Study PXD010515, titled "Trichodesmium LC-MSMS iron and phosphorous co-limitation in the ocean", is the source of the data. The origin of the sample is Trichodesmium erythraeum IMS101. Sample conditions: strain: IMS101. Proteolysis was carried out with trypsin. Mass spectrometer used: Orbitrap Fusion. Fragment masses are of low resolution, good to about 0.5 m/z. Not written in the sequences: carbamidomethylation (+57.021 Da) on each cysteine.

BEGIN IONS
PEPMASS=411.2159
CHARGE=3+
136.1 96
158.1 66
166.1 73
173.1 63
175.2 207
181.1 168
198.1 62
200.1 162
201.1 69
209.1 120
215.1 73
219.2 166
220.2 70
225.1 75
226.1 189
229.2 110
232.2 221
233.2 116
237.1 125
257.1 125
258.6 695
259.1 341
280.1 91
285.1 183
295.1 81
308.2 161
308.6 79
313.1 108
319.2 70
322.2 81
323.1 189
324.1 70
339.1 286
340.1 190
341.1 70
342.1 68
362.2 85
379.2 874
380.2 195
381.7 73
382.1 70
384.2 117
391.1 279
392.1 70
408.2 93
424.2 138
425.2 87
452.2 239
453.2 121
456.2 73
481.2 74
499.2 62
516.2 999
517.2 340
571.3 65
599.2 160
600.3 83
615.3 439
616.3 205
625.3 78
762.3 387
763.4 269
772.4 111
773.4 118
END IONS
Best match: QNNIFVHFGR - 0.99
Modifications: none | Calculated monoisotopic mass: 1230.6258 Da | Precursor mass error: +0.1 ppm | Intensity explained: 55% | Cleavages seen: 6 of 9 | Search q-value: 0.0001 | Source protein: Alanine--tRNA ligase (alaS, Q10VG8) | Species: Trichodesmium erythraeum | Neutral mass: 1230.626 Da | Residues whose order the peaks leave open: Q1-I4
Labelled peaks: 158.1 y1-NH3, 175.2 y1, 225.1 b2-H2O, 226.1 b2-NH3, 232.2 y2, 258.6 y4^2, 308.2 y5^2, 339.1 b3-H2O, 362.2 y3-NH3, 379.2 y3, 380.2 y3 isotope, 381.7 y6^2, 452.2 b4-H2O, 499.2 y4-NH3, 516.2 y4, 517.2 y4 isotope, 599.2 b5-H2O, 600.3 b5-H2O isotope, 615.3 y5, 616.3 y5 isotope, 762.3 y6